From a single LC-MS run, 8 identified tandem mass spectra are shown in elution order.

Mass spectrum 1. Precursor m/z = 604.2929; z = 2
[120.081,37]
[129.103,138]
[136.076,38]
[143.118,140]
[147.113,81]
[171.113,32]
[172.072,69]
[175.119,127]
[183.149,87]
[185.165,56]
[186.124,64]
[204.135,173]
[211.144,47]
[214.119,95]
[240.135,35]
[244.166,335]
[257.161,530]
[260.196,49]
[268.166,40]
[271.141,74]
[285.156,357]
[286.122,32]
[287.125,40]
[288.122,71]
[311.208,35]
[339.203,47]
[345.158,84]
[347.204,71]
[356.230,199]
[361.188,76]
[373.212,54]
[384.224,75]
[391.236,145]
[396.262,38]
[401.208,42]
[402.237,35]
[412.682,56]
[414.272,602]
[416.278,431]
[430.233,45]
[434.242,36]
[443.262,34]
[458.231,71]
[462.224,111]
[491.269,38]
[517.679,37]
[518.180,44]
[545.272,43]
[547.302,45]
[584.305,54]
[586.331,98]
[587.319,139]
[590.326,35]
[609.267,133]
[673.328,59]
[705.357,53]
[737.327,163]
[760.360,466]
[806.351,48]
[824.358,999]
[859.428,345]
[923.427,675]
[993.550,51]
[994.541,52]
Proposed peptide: GGGIVSQM[Oxidation]DATR - near certain, 99%
Backbone bonds with an ion: 7 of 11
Fragment annotation:
175.12 y1
347.20 y3
609.27 y5
737.33 y6
824.36 y7
412.68 y7 2+
923.43 y8
172.07 b3
285.16 b4
384.22 b5
545.27 y5-CH4SO
673.33 y6-CH4SO
760.36 y7-CH4SO
806.35 y7-H2O
859.43 y8-CH4SO
257.16 a4
356.23 a5
288.12 internal DAT

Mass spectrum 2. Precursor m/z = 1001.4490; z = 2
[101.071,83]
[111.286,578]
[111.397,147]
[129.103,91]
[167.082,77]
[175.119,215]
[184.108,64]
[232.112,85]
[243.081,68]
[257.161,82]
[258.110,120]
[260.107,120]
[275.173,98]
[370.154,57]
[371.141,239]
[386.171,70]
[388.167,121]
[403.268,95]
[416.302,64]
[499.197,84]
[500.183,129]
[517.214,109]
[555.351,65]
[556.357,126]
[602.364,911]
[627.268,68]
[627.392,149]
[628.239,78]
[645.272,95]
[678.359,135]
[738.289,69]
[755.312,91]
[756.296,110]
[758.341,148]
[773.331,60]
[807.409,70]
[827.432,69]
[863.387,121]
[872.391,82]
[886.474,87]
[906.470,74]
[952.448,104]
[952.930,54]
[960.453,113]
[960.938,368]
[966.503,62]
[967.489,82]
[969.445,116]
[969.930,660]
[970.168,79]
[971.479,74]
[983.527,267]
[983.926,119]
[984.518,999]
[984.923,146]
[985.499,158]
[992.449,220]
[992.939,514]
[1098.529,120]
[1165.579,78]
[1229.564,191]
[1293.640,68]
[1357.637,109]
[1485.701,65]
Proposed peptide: QMQEQQMQYEM[Oxidation]QKQK - near certain, 99%
Backbone bonds with an ion: 10 of 14
Fragment annotation:
275.17 y2
403.27 y3
678.36 y5
807.41 y6
1098.53 y8
1229.56 y9
1357.64 y10
1485.70 y11
260.11 b2
388.17 b3
517.21 b4
645.27 b5
773.33 b6
129.10 y1-H2O
257.16 y2-H2O
906.47 y7-CH4SO
952.45 y7-H2O
1165.58 y9-CH4SO
1293.64 y10-CH4SO
863.39 y13-NH3 2+
243.08 b2-NH3
370.15 b3-H2O
371.14 b3-NH3
499.20 b4-H2O
500.18 b4-NH3
627.27 b5-H2O
628.24 b5-NH3
755.31 b6-H2O
756.30 b6-NH3
101.07 a1
232.11 a2
969.45 prec-CH4SO 2+
992.45 prec-H2O 2+
992.94 prec-NH3 2+
386.17 internal QEQ

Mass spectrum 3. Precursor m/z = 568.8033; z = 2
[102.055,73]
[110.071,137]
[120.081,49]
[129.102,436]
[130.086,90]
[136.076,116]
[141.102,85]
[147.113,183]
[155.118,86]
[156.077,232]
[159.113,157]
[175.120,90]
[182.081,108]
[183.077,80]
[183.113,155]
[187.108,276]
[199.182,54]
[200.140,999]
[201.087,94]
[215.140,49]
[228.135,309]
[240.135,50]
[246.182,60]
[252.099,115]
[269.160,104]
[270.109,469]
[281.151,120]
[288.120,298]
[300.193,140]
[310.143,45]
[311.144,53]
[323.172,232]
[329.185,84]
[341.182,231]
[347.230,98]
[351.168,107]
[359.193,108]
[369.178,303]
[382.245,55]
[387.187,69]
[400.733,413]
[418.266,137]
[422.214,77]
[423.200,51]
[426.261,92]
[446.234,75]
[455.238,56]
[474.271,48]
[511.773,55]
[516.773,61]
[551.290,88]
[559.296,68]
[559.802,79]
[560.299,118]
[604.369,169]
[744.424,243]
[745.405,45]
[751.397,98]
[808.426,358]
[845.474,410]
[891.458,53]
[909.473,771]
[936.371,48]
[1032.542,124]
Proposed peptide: NLTGM[Oxidation]SVATVK - near certain, 99%
Backbone bonds with an ion: 8 of 10
Fragment annotation:
147.11 y1
246.18 y2
347.23 y3
418.27 y4
604.37 y6
751.40 y7
808.43 y8
909.47 y9
455.24 y9 2+
228.14 b2
329.19 b3
129.10 y1-H2O
130.09 y1-NH3
744.42 y8-CH4SO
845.47 y9-CH4SO
891.46 y9-H2O
446.23 y9-H2O 2+
369.18 b4-NH3
200.14 a2
559.80 prec-H2O 2+
359.19 internal SVAT

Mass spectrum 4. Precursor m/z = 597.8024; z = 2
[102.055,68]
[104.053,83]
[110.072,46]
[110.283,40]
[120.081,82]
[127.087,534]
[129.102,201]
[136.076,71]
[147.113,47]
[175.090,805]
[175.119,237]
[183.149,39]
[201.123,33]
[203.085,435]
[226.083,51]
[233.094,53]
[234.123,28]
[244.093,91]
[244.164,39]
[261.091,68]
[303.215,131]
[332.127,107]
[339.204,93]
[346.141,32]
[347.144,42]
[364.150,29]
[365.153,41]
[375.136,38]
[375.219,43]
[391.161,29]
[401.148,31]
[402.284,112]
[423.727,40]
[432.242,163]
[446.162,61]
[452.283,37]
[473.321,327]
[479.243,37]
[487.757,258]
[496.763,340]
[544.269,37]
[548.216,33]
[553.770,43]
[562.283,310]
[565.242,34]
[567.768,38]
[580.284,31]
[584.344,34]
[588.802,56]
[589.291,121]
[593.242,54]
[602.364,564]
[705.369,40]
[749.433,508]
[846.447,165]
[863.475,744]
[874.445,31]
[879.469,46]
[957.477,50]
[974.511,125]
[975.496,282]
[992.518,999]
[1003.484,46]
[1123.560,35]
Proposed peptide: AMENFEAVKR - near certain, 99%
Backbone bonds with an ion: 9 of 9
Fragment annotation:
175.12 y1
303.22 y2
402.28 y3
473.32 y4
602.36 y5
749.43 y6
375.22 y6 2+
863.48 y7
432.24 y7 2+
992.52 y8
496.76 y8 2+
1123.56 y9
562.28 y9 2+
203.09 b2
332.13 b3
593.24 b5
846.45 y7-NH3
423.73 y7-NH3 2+
974.51 y8-H2O
975.50 y8-NH3
487.76 y8-H2O 2+
553.77 y9-NH3 2+
175.09 a2
565.24 a5
588.80 prec-H2O 2+
589.29 prec-NH3 2+
226.08 internal EN-H2O
233.09 internal ME-CO
244.09 internal EN
261.09 internal ME
375.14 internal MEN
391.16 internal ENF
102.06 imm. E
104.05 imm. M
120.08 imm. F

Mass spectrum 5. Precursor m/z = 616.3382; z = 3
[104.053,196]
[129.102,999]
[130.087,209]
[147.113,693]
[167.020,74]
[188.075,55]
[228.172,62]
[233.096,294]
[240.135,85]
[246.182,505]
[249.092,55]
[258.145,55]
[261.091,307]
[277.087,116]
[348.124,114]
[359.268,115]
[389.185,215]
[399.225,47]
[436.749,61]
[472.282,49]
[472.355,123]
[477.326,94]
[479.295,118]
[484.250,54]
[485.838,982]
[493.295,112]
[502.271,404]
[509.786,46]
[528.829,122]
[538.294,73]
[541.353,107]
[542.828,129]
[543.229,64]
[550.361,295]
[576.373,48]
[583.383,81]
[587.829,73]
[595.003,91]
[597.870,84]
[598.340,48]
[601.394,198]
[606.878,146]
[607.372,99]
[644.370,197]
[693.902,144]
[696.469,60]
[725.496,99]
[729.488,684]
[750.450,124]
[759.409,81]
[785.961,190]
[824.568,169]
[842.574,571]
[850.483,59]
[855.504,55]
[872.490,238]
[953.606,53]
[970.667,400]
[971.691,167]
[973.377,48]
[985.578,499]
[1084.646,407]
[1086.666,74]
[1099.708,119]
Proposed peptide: M[Oxidation]EALVLVGHGSRLPHSK - near certain, 99%
Backbone bonds with an ion: 9 of 16
Fragment annotation:
147.11 y1
509.79 y9 2+
538.29 y10 2+
587.83 y11 2+
644.37 y12 2+
693.90 y13 2+
750.45 y14 2+
785.96 y15 2+
850.48 y16 2+
277.09 b2
348.12 b3
129.10 y1-H2O
130.09 y1-NH3
249.09 a2
595.00 prec-CH4SO 3+
104.05 imm. M
Likely co-fragmented peptide: MEKIKEIIVK, charge 2, m/z 615.88; its peaks: y2 246.18, b2 261.09, y3 359.27, b3 389.19, y4 472.36, b4 502.27, y5 601.39, y6 729.49, b6 759.41, y7 842.57, b7 872.49, y8 970.67, b8 985.58, b9 1084.65, y9 1099.71

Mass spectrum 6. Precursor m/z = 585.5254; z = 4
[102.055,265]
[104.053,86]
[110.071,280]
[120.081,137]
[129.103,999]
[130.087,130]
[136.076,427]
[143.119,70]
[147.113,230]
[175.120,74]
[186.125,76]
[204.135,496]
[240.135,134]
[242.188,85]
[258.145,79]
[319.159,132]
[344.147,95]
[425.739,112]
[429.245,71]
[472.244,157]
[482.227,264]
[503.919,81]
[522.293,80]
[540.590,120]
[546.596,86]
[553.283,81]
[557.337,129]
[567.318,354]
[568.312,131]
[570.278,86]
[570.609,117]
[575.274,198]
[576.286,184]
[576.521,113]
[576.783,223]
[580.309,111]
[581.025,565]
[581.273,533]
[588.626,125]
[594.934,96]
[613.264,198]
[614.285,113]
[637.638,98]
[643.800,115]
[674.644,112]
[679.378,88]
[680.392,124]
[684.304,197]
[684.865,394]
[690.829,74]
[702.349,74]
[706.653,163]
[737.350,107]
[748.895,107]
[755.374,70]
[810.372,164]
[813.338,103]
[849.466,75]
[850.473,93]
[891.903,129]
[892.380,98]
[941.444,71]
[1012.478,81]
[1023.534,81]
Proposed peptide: EGLEKYGFEHHAKEAMYDGK - near certain, 99%
Backbone bonds with an ion: 15 of 19
Fragment annotation:
147.11 y1
204.14 y2
319.16 y3
482.23 y4
613.26 y5
684.30 y6
813.34 y7
941.44 y8
1012.48 y9
575.27 y10 2+
643.80 y11 2+
810.37 y14 2+
540.59 y14 3+
891.90 y15 2+
594.93 y15 3+
637.64 y16 3+
737.35 y19 3+
576.29 b15 3+
129.10 y1-H2O
130.09 y1-NH3
186.13 y2-H2O
702.35 b6-H2O
690.83 b12-H2O 2+
755.37 b13-NH3 2+
102.06 a1
581.03 prec-H2O 4+
581.27 prec-NH3 4+
240.14 internal EK-H2O
258.15 internal EK
104.05 imm. M
110.07 imm. H
120.08 imm. F
136.08 imm. Y

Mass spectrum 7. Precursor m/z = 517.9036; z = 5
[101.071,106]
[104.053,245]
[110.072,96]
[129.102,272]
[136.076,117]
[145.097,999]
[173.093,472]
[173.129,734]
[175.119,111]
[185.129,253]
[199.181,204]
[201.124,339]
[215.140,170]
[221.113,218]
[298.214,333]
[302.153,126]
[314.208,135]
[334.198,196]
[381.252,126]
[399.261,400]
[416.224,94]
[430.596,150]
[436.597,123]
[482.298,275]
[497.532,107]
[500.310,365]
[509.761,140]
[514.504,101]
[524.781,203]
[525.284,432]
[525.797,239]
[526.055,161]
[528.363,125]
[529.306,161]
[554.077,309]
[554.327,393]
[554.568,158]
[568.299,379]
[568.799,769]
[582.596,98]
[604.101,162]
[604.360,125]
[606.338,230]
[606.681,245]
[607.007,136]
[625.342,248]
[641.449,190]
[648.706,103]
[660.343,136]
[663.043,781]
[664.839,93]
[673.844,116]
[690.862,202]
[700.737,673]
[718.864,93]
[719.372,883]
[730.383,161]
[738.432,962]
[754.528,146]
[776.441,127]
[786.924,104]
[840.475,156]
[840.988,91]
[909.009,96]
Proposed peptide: TASILIGIHKEDEHSSIIIKPKR - near certain, 99%
Backbone bonds with an ion: 11 of 22
Fragment annotation:
175.12 y1
528.36 y4
641.45 y5
754.53 y6
436.60 y11 3+
840.48 y14 2+
909.01 y15 2+
606.34 y15 3+
663.04 y17 3+
700.74 y18 3+
738.43 y19 3+
173.09 b2
145.10 a2
314.21 internal SIL
110.07 imm. H

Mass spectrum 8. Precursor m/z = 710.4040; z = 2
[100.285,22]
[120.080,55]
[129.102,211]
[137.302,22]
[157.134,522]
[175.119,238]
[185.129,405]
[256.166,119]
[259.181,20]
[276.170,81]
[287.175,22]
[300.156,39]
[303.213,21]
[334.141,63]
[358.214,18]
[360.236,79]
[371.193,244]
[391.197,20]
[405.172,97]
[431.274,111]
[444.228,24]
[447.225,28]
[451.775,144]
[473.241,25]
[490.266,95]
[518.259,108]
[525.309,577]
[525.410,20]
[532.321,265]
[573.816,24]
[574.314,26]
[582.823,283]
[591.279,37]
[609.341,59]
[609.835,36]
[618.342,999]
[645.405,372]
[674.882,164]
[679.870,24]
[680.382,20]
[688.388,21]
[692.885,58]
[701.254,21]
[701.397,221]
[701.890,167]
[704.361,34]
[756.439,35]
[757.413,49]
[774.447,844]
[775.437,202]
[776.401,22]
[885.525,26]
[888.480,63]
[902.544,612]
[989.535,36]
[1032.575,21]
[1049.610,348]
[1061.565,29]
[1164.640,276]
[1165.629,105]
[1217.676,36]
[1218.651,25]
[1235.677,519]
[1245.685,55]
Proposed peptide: AIADFKELTAGKR - near certain, 99%
Backbone bonds with an ion: 12 of 12
Fragment annotation:
175.12 y1
303.21 y2
360.24 y3
431.27 y4
532.32 y5
645.41 y6
774.45 y7
902.54 y8
451.78 y8 2+
1049.61 y9
525.31 y9 2+
1164.64 y10
582.82 y10 2+
1235.68 y11
618.34 y11 2+
674.88 y12 2+
185.13 b2
256.17 b3
371.19 b4
518.26 b5
888.48 b8
989.54 b9
1245.69 b12
756.44 y7-H2O
885.53 y8-NH3
573.82 y10-H2O 2+
574.31 y10-NH3 2+
1217.68 y11-H2O
1218.65 y11-NH3
609.34 y11-H2O 2+
157.13 a2
490.27 a5
701.40 prec-H2O 2+
701.89 prec-NH3 2+
276.17 internal FK
300.16 internal IAD
334.14 internal ADF
391.20 internal DFK
447.23 internal IADF
120.08 imm. F

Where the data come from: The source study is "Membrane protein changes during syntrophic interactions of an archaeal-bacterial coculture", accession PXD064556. Species in the dataset: Nitratidesulfovibrio vulgaris str. Hildenborough and Methanococcus maripaludis S2. Experimental condition: treatment: monoculture; material: whole cells; medium: CCMA medium, anaerobic, 37 °C; time: stationary phase. The sample was digested using trypsin. Instrument: Orbitrap Exploris 480; fragmentation: HCD.